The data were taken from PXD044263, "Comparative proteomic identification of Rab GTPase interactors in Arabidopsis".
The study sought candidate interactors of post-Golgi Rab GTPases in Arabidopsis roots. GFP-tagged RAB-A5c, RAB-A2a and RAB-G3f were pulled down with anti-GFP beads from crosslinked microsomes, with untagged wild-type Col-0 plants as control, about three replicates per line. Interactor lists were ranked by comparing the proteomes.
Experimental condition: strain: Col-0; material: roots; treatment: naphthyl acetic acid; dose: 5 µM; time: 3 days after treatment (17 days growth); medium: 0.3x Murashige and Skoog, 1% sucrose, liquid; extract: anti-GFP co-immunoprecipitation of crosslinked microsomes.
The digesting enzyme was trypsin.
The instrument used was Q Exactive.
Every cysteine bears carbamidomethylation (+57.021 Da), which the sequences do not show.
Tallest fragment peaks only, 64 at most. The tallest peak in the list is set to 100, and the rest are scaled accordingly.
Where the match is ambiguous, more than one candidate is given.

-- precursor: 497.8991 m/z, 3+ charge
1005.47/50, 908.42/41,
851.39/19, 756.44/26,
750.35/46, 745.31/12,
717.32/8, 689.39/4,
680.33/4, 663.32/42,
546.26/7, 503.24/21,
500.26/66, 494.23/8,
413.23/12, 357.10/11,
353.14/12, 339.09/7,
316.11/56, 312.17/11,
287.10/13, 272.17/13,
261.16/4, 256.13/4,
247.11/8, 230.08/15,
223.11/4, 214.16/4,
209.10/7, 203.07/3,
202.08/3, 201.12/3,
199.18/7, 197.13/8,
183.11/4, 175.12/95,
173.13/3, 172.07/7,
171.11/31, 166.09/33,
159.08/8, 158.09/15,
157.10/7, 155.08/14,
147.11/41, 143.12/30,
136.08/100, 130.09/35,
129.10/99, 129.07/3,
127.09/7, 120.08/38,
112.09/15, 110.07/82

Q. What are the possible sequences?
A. LGNDSPGTSYSTHR
Confidence: secure, 99%

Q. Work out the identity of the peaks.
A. y1 (175.12), y2 (312.17), y3 (413.23), y4 (500.26), y5 (663.32), y6 (750.35), y7 (851.39), y8 (908.42), y9 (1005.47), y9(2+) (503.24), b2 (171.11), y1-NH3 (158.09), y9-H2O(2+) (494.23), a2 (143.12), internal PG-CO (127.09), internal PG (155.08), internal GT (159.08), internal GN (172.07), internal ND-CO (202.08), internal DS (203.07), internal ND (230.08), internal PGT (256.13), internal GND (287.10), immonium H (110.07), immonium R-NH3 (112.09), immonium Y (136.08)

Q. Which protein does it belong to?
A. Cytochrome b561 and DOMON domain-containing protein At5g35735 (At5g35735, Q9FKH6), residues 266 to 279; number of other genes with the same peptide: 4.

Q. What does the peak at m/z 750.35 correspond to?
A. The peak at m/z 750.35 is assigned to y6, which represents the last 6 residues (SYSTHR), charge 1+.

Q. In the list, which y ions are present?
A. y1, y2, y3, y4, y5, y6, y7, y8 and y9.

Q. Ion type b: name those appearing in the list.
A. b2.